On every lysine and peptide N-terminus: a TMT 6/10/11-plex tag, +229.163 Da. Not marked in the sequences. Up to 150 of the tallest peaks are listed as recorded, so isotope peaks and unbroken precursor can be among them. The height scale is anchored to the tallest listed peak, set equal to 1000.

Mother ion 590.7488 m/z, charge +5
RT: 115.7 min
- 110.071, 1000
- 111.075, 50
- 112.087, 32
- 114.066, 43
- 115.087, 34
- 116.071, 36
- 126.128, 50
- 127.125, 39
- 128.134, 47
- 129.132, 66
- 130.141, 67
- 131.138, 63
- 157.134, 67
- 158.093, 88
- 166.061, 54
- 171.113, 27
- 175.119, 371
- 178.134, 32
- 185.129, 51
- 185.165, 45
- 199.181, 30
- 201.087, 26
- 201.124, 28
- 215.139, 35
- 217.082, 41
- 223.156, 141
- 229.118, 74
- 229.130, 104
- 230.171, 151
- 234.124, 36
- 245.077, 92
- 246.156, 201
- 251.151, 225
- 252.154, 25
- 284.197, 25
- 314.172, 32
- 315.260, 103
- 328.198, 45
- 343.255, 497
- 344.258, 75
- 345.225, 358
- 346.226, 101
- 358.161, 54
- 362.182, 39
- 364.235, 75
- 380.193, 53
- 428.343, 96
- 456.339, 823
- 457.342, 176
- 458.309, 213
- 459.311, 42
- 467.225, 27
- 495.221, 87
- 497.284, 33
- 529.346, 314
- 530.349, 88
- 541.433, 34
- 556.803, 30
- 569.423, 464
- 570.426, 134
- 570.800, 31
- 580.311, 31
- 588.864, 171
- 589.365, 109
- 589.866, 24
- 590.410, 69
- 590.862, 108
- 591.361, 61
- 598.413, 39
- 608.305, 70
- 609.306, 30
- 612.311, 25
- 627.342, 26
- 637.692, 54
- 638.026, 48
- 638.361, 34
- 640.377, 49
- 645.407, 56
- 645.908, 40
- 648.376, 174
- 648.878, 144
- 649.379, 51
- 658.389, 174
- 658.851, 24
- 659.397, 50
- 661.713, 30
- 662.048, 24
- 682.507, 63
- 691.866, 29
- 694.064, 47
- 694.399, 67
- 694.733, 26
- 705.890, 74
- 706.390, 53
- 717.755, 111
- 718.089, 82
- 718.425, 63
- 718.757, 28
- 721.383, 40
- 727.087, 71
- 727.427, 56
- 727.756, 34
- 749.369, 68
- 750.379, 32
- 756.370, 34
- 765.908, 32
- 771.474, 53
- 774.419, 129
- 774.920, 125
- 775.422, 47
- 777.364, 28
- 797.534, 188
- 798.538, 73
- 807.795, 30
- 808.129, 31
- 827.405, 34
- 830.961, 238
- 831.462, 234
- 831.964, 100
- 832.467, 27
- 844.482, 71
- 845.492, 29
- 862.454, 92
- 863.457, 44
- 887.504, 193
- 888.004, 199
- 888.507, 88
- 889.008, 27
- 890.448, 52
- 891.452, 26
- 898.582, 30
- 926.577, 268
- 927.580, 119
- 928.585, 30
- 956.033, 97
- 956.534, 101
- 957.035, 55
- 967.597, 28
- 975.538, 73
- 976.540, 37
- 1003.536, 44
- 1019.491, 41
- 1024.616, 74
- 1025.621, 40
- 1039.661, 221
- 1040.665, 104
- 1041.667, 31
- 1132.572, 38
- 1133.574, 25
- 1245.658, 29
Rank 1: LIILDEIHLLHDDRGPVLEALVAR [0.99]
Chemical formula: C131[13C]4H226N35[15N]O37
Precursor error: +2.1 ppm
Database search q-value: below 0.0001
Taxon: Homo sapiens
Observed mass: 2948.708 Da
Marked peaks:
- Imm-H, 110.071
- b2, 456.339
- b1, 343.255
- b3, 569.423
- y1, 175.119
- y3, 345.225
- y5, 529.346
- b6, 926.577
- y15²⁺, 830.961
- y15²⁺ isotope, 831.462
- int(IH), 251.151
- b7, 1039.661
- y4, 458.309
- y2, 246.156
- y16²⁺ isotope, 888.004
- y16²⁺, 887.504
- b5, 797.534
- b2 isotope, 457.342
- y12²⁺, 648.376
- y6, 658.389
- b8²⁺, 588.864
- cleaved tag, 230.171
- y12²⁺ isotope, 648.878
- int(IH-CO), 223.156
- b3 isotope, 570.426
- y14²⁺, 774.419
- y14²⁺ isotope, 774.920
- b6 isotope, 927.580
- b8²⁺ isotope, 589.365
- b7 isotope, 1040.665
- y2-NH3, 229.130
- a1, 315.260
- y3 isotope, 346.226
- y17²⁺ isotope, 956.534
- y15²⁺ 2nd isotope, 831.964
- y17²⁺, 956.033
- a2, 428.343
- int(DE), 245.077
- y16²⁺ 2nd isotope, 888.507
- y1-NH3, 158.093
- y5 isotope, 530.349
- int(DEIH), 495.221
- int(IHL), 364.235
- b1 isotope, 344.258
- y13²⁺, 705.890
- y10, 1024.616
- int(LD), 229.118
- b5 isotope, 798.538
- b17³⁺, 727.087
- reporter, 130.141
- int(AL-CO), 157.134
- b16³⁺ isotope, 694.399
- reporter, 129.132
- b4, 682.507
- reporter, 131.138
- b9²⁺, 645.407
- b17³⁺ isotope, 727.427
- y17²⁺ 2nd isotope, 957.035
- int(LDE), 358.161
- y17³⁺, 637.692
- y13²⁺ isotope, 706.390
- y7, 771.474
- int(EIH), 380.193
- y12²⁺ 2nd isotope, 649.379
- int(AL), 185.129
- Imm-H isotope, 111.075
- reporter, 126.128
- y6 isotope, 659.397
- y6-H2O, 640.377
- y17³⁺ isotope, 638.026
- b16³⁺, 694.064
- y14²⁺ 2nd isotope, 775.422
- reporter, 128.134
- y3-NH3, 328.198
- y4 isotope, 459.311
- int(DE-CO), 217.082
- b9²⁺ isotope, 645.908
- y10 isotope, 1025.621
- reporter, 127.125
- int(EIH-H2O), 362.182
- y17³⁺ 2nd isotope, 638.361
- a3, 541.433
- b17³⁺ 2nd isotope, 727.756
- int(LEA), 314.172
- Imm-R-NH3, 112.087
- y14-NH3²⁺, 765.908
- b7 2nd isotope, 1041.667
- b19³⁺ isotope, 808.129
- a6, 898.582
- b15³⁺, 661.713
- b6 2nd isotope, 928.585
- b19³⁺, 807.795
- int(LD-CO), 201.124
- y9, 967.597
- int(VA), 171.113
- y16²⁺ 3rd isotope, 889.008
- y15²⁺ 3rd isotope, 832.467
- b16³⁺ 2nd isotope, 694.733
- int(EA), 201.087
- int(IH) isotope, 252.154
- int(ALV), 284.197
- b15³⁺ isotope, 662.048
- b8²⁺ 2nd isotope, 589.866
Looks chimeric with: VVIGMDVAASEFFR (3+), giving b4 598.413, y6 756.370, y7 827.405, b6 844.482

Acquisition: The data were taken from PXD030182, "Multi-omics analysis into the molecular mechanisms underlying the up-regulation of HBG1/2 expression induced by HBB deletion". The sample was obtained from Homo sapiens. The peptides come from proteins digested with trypsin. Note that the data were acquired on LTQ Orbitrap with HCD fragmentation.